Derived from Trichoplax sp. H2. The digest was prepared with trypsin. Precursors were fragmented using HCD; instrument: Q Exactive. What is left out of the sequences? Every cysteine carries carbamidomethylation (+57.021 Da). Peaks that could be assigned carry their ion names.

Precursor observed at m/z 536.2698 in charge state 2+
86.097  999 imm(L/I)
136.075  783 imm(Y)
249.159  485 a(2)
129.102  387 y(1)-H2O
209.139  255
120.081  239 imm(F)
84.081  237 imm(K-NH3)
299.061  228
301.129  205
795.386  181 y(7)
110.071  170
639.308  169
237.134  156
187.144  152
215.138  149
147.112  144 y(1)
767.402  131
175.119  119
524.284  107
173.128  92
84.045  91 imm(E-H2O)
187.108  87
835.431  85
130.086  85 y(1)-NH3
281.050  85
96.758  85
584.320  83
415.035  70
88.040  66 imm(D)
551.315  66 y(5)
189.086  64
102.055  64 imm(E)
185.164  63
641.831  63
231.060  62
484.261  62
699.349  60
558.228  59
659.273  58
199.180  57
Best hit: YIEDTFGVK
How sure: 0.90
Modified residues: none
Formula: C50H74N10O16
Calculated monoisotopic mass: 1070.5284 Da
Precursor mass error: -3.2 ppm
Cleavages seen: 3 of 8
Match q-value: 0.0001
Protein match: Alpha-1,4 glucan phosphorylase (TRIADDRAFT_30133, B3S6D1)
Location: 540-548
Measured neutral mass: 1070.525 Da